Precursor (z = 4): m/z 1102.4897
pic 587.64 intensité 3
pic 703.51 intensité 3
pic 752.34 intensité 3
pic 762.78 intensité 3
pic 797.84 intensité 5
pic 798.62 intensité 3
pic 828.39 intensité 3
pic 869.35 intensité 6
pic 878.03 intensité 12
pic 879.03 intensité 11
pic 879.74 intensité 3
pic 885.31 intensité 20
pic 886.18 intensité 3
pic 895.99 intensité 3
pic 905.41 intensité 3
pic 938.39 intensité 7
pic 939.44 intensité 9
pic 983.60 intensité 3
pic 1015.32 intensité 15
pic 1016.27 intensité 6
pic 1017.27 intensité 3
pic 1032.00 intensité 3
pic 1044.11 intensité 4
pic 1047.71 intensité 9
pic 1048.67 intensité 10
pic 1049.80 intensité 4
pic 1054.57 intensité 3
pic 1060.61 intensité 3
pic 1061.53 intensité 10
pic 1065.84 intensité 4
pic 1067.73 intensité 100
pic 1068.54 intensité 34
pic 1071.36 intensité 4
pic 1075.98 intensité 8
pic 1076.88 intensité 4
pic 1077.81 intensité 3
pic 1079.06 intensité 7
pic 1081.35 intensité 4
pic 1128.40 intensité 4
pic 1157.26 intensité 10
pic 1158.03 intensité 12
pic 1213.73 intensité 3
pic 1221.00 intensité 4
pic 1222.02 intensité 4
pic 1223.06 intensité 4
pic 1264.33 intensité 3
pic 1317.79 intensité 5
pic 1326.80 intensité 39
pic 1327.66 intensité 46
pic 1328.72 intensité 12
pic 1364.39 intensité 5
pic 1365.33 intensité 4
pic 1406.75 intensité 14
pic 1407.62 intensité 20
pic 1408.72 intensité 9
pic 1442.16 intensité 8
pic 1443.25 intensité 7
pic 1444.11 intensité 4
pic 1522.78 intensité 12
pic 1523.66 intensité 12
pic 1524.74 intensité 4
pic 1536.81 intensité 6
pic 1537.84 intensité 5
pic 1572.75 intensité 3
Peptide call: AYHPQC[Carbamidomethyl]FTC[Carbamidomethyl]VVC[Carbamidomethyl]AC[Carbamidomethyl]PLEGTSFIVDQANQPHC[Carbamidomethyl]VPDYHK at M+1 (fair); or AYHPQ[Deamidated]C[Carbamidomethyl]FTC[Carbamidomethyl]VVC[Carbamidomethyl]AC[Carbamidomethyl]PLEGTSFIVDQANQPHC[Carbamidomethyl]VPDYHK (speculative)
Measured neutral mass: 4405.930 Da (M+1 peak)
Fragment matches, taking the likeliest candidate: 1326.80 is y_23++, 1015.32 is y_26+++, 1406.75 is y_24++, 878.03 is b_14++, 1157.26 is y_20++, 1047.71 is b_17++, 1075.98 is b_18++, 1442.16 is y_25++

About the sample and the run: Protease: trypsin. Peptides were fragmented with CID. Fragment m/z values are accurate only to about 0.5.